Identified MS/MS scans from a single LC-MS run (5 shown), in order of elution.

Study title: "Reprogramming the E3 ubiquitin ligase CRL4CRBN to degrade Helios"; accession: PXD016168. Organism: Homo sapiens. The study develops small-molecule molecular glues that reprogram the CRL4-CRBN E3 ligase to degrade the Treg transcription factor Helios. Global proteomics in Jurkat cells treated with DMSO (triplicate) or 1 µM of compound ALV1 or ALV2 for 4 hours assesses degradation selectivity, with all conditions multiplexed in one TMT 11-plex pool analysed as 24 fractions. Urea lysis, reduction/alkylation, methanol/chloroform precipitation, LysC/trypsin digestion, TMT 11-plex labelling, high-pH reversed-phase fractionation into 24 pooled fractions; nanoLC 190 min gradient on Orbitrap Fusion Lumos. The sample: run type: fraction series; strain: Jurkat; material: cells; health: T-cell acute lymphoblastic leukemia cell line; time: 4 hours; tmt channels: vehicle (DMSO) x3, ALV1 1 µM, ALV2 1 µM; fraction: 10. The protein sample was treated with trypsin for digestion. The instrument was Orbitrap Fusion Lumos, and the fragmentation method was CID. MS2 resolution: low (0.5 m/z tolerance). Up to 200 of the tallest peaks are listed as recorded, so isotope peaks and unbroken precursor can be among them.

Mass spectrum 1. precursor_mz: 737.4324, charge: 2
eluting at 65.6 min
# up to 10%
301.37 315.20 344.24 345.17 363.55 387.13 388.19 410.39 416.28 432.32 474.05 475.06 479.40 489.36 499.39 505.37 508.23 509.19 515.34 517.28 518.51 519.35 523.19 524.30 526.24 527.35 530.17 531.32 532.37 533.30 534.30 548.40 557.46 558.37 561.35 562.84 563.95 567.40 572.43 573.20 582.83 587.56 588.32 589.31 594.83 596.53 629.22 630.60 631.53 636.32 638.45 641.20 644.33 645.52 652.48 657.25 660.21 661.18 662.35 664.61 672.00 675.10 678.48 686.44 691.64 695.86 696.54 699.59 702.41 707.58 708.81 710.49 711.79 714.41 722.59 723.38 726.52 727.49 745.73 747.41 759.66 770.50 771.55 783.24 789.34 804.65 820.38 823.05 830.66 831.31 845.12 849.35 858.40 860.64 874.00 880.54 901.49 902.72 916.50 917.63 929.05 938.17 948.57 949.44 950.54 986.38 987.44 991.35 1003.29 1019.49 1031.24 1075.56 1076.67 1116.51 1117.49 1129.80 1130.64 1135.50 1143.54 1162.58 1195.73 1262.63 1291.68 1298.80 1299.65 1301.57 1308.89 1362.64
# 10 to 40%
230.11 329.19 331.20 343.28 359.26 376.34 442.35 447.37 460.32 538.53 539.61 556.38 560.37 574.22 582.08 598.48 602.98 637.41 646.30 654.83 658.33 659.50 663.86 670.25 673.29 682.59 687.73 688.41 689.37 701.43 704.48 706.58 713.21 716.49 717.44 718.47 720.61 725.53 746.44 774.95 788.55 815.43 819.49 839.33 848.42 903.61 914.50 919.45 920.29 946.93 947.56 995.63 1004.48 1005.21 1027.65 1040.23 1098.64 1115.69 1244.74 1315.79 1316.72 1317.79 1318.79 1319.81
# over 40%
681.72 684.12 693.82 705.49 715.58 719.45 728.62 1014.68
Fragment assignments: y1 at 376.34; y2 at 447.37; y3 at 560.37; y4 at 659.50; y5 at 788.55; y6 at 917.63; y7 at 1014.68; y8 at 1115.69; b1 at 359.26; b2 at 460.32; b4 at 686.44; b5 at 815.43; b6 at 914.50; b7 at 1027.65; b8 at 1098.64; y5-H2O at 770.50; b2-H2O at 442.35; a1 at 331.20; a2 at 432.32; precursor-H2O++ at 728.62; y3 isotope at 561.35; y8 isotope at 1116.51
Suggested sequence: (tmt)-ETPEEVIAK(tmt)
Match confidence: 99%
Close rivals: -

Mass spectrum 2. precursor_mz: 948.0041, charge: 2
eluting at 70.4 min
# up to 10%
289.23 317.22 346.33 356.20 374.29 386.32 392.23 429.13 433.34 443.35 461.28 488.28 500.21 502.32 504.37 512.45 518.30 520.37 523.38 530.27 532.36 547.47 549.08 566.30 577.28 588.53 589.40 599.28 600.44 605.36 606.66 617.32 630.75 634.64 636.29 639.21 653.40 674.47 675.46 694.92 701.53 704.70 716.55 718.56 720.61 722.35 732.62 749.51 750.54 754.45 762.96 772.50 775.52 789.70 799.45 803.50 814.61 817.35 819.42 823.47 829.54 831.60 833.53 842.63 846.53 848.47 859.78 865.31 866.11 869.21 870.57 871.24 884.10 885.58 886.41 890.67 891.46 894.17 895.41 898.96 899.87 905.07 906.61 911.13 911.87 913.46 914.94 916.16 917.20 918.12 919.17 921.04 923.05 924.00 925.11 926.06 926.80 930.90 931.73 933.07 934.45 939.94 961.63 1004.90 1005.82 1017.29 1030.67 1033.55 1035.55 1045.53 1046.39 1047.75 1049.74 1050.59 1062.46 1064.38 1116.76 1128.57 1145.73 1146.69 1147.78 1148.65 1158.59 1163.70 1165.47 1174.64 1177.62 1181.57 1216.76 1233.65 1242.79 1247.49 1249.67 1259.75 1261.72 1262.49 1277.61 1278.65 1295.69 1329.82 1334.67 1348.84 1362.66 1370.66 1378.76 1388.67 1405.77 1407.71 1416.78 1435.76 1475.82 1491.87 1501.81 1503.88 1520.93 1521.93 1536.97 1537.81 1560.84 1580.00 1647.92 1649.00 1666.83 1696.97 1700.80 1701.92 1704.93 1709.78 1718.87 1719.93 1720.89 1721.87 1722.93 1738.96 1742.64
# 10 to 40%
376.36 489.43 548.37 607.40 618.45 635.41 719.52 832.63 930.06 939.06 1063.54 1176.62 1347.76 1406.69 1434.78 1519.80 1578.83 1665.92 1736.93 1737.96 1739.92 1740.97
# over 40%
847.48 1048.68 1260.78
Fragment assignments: y1 at 376.36; y2 at 489.43; y3 at 618.45; y4 at 719.52; y5 at 832.63; y6 at 961.63; y7 at 1048.68; y8 at 1163.70; y9 at 1260.78; y10 at 1347.76; y11 at 1434.78; y12 at 1521.93; y13 at 1578.83; b1 at 317.22; b2 at 374.29; b3 at 461.28; b4 at 548.37; b5 at 635.41; b7 at 847.48; b8 at 934.45; b9 at 1063.54; b10 at 1176.62; b11 at 1277.61; b12 at 1406.69; b13 at 1519.80; y3-H2O at 600.44; y7-H2O at 1030.67; y8-NH3 at 1146.69; y9-H2O at 1242.79; y10-H2O at 1329.82; b4-H2O at 530.27; b5-H2O at 617.32; b7-H2O at 829.54; b9-H2O at 1045.53; b11-H2O at 1259.75; b12-H2O at 1388.67; a3 at 433.34; a4 at 520.37; a5 at 607.40; a9 at 1035.55; a10 at 1148.65; a12 at 1378.76; precursor-H2O++ at 939.06; b5 isotope at 636.29; y4 isotope at 720.61; y5 isotope at 833.53; b7 isotope at 848.47; b9-H2O isotope at 1046.39; y7 isotope at 1049.74; b9 isotope at 1064.38; y8-NH3 isotope at 1147.78; b10 isotope at 1177.62; y9 isotope at 1261.72; b11 isotope at 1278.65; y10 isotope at 1348.84; b12 isotope at 1407.71; y11 isotope at 1435.76; b13 isotope at 1520.93; y13 isotope at 1580.00
Suggested sequence: (tmt)-SGSSSPDSEITELK(tmt)
Match confidence: 99%
Close rivals: -

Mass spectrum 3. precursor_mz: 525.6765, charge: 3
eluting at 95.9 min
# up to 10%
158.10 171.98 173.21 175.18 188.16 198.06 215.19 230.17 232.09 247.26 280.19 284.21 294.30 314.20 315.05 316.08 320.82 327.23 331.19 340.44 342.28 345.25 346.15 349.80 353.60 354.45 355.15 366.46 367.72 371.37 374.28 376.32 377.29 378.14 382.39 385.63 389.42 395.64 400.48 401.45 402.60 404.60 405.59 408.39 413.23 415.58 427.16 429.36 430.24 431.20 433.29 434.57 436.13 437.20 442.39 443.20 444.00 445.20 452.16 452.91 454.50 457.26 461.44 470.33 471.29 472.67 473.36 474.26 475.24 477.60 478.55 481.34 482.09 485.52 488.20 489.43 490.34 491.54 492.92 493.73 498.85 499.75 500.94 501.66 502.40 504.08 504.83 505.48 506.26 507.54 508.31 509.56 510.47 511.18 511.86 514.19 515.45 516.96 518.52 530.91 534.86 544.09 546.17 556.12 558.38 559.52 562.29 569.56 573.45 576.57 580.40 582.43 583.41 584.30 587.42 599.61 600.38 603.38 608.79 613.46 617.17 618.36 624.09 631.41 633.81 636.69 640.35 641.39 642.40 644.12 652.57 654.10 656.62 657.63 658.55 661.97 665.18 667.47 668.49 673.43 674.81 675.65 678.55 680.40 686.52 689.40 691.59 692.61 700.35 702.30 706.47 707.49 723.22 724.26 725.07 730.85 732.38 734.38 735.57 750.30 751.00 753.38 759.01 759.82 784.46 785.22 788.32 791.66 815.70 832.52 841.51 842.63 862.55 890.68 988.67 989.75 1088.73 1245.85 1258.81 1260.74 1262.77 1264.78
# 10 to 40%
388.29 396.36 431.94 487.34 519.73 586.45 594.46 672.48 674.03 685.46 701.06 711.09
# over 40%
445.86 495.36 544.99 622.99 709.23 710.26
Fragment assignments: y1 at 175.18; y4 at 388.29; y5 at 487.34; y6 at 586.45; y7 at 685.46; y8 at 784.46; y9 at 841.51; y10 at 988.67; b2++ at 367.72; b3++ at 396.36; b4++ at 445.86; b6 at 1088.73; b6++ at 544.99; b7++ at 594.46; b8++ at 622.99; b9++ at 672.48; b10++ at 701.06; y2-NH3 at 215.19; y5-NH3 at 470.33; a2 at 706.47; precursor-H2O+++ at 519.73; y4 isotope at 389.42; y5 isotope at 488.20; y7 isotope at 686.52; y9 isotope at 842.63
Suggested sequence: (tmt)-K(tmt)FGVVVVGVGR
Match confidence: 99%
Close rivals: -

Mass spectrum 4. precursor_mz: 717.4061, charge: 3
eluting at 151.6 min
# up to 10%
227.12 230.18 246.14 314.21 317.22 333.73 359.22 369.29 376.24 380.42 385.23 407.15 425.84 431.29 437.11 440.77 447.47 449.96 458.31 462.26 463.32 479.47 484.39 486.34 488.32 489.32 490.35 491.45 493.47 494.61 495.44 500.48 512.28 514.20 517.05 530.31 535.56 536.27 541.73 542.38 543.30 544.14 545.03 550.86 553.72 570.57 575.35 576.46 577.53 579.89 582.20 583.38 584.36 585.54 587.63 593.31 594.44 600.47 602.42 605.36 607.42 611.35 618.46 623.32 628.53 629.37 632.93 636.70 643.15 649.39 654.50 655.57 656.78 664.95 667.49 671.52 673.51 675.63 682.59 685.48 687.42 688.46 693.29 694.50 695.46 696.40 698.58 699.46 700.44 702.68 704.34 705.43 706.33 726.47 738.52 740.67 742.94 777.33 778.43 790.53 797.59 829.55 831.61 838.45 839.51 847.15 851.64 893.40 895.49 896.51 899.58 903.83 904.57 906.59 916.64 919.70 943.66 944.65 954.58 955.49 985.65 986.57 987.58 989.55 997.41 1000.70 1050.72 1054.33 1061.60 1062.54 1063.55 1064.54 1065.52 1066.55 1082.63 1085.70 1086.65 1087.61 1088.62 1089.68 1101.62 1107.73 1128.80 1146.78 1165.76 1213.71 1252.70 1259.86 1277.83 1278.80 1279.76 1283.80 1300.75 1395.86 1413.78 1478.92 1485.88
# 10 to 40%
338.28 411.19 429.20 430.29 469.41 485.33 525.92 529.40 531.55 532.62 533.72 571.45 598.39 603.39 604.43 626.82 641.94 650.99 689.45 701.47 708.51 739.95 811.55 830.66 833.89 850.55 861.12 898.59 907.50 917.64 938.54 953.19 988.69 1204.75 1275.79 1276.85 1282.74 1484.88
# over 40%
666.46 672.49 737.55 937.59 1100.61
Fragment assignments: y2 at 246.14; y3 at 317.22; y4 at 430.29; y5 at 529.40; y6 at 666.46; y7 at 737.55; y8 at 850.55; y9 at 937.59; y9++ at 469.41; y10 at 1050.72; y10++ at 525.92; y11 at 1165.76; y12 at 1252.70; y12++ at 626.82; y14 at 1478.92; y14++ at 739.95; b1 at 359.22; b2 at 458.31; b3 at 571.45; b4 at 672.49; b6 at 898.59; b7 at 985.65; b8 at 1100.61; b9 at 1213.71; b9++ at 607.42; b10 at 1300.75; b10++ at 650.99; b11 at 1413.78; b12 at 1484.88; b13++ at 811.55; b14++ at 861.12; b15++ at 917.64; b16++ at 953.19; b17++ at 988.69; b4-H2O at 654.50; b10-H2O at 1282.74; b10-H2O++ at 641.94; b9-H2O++ or y17+++ at 598.39; y4 isotope at 431.29; y5 isotope at 530.31; b4-H2O isotope at 655.57; y6 isotope at 667.49; b4 isotope at 673.51; y7 isotope at 738.52; y8 isotope at 851.64; b6 isotope at 899.58; y9 isotope at 938.54; b7 isotope at 986.57; b8 isotope at 1101.62; b10-H2O isotope at 1283.80; b12 isotope at 1485.88
Suggested sequence: (tmt)-EVLTPESDISIAHVLAAR
Match confidence: 99%
Close rivals: -

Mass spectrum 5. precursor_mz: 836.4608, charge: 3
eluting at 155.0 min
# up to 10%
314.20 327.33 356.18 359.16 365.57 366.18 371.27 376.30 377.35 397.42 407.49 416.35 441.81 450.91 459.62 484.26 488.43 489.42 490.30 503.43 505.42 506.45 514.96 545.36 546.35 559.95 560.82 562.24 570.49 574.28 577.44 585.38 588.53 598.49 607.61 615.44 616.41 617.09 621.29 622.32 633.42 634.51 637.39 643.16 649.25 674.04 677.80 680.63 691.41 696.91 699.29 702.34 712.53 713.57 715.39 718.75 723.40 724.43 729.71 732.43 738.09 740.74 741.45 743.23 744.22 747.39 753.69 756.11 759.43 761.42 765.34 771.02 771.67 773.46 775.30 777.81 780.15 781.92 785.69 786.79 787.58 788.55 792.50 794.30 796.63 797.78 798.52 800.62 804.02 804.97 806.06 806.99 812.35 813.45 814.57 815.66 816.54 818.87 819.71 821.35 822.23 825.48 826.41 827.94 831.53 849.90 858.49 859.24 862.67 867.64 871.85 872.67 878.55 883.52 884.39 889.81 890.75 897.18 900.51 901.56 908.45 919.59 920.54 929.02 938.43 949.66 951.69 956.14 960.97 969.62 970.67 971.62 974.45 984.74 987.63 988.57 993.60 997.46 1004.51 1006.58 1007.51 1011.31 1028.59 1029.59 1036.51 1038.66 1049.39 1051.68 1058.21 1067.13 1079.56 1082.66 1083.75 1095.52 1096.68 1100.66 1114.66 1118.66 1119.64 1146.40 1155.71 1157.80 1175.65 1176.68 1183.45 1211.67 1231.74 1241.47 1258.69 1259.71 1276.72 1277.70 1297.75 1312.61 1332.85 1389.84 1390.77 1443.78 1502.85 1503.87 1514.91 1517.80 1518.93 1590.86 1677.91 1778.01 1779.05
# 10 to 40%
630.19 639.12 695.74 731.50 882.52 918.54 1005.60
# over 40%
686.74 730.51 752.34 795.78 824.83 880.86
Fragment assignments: y1 at 376.30; y2 at 505.42; y3 at 633.42; y4 at 730.51; y5 at 831.53; y6 at 918.54; y7 at 1005.60; y8 at 1118.66; b3 at 545.36; b8 at 1175.65; b9 at 1276.72; b9++ at 639.12; b10 at 1389.84; b10++ at 695.74; b11++ at 752.34; b12++ at 795.78; b14++ at 889.81; y4-H2O at 712.53; y5-NH3 at 814.57; b6-H2O at 882.52; b9-H2O++ at 630.19; b10-H2O++ at 686.74; b12-H2O++ at 786.79; b14-H2O++ at 880.86; y1 isotope at 377.35; y2 isotope at 506.45; b3 isotope at 546.35; y4-H2O isotope at 713.57; y4 isotope at 731.50; y5-NH3 isotope at 815.66; b6-H2O isotope at 883.52; y6 isotope at 919.59; y7 isotope at 1006.58; y8 isotope at 1119.64; b8 isotope at 1176.68; b9 isotope at 1277.70
Suggested sequence: (tmt)-ITTPEEQFTLISSTPQEK(tmt)
Match confidence: 99%
Close rivals: -